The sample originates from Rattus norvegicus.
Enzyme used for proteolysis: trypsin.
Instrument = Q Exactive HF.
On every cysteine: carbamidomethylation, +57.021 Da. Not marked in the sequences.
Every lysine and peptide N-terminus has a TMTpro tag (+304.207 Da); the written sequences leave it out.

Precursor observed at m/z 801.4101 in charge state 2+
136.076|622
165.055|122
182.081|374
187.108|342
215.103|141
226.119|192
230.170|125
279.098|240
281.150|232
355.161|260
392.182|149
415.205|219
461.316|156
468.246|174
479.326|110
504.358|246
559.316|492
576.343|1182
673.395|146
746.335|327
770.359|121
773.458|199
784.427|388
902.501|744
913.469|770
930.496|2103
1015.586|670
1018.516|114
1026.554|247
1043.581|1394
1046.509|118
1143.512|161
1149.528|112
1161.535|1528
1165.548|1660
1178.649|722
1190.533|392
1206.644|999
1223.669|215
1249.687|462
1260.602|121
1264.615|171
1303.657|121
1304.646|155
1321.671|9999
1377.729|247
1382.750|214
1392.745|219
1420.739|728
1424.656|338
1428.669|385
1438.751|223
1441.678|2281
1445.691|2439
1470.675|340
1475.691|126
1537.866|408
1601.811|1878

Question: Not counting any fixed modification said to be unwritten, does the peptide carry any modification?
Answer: No modification to report.

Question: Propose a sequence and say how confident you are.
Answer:
1. RDPQELYDVY [firm, 99%]

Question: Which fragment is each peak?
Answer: y1 182.081, y2 281.150, b1 461.316, b2 576.343, b3 673.395, b5 930.496, b6 1043.581, b7 1206.644, b8 1321.671, b9 1420.739, b2-17 559.316, b4-17 784.427, b5-17 913.469, b6-17 1026.554, b8-18 1303.657, b8-17 1304.646, a5 902.501, a6 1015.586, a7 1178.649, a9 1392.745, prec 1601.811, internal DV-28 187.108, internal DV 215.103, internal PQ 226.119, internal YD 279.098, internal PQE 355.161, internal LYD 392.182, internal PQEL 468.246, internal PQELYD 746.335, Imm-Y 136.076